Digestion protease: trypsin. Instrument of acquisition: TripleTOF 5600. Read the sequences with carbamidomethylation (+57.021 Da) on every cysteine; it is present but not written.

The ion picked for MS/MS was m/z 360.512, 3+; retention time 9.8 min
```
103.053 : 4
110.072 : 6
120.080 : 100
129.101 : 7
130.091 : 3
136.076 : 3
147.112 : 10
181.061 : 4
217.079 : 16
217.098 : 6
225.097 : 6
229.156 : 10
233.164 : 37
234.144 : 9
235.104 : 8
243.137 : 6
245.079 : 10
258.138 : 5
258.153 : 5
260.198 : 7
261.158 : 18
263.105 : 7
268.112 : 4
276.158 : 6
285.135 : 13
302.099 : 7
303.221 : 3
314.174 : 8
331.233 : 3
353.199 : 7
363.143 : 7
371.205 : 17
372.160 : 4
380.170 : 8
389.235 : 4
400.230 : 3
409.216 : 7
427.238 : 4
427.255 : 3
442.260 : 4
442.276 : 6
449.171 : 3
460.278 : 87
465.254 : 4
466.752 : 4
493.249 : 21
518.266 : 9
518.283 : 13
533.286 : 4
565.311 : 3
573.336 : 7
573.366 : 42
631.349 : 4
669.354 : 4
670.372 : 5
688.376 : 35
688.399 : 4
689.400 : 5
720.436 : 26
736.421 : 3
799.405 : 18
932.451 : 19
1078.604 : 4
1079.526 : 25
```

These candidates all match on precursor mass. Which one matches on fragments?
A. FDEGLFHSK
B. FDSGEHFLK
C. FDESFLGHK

A fits best. Number of matched b and y ions: 10 for A, 5 for B and 5 for C.

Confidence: 99%
Peak assignments:
- 110.072: immonium H
- 120.080: immonium F
- 129.101: y1-H2O
- 147.112: y1
- 234.144: y2
- 235.104: a2
- 263.105: b2
- 302.099: DEG internal
- 353.199: y3-H2O
- 371.205: y3
- 409.216: y7++
- 449.171: b4
- 518.266: y4
- 631.349: y5
- 670.372: y6-H2O
- 688.376: y6
- 799.405: y7-H2O
- 932.451: y8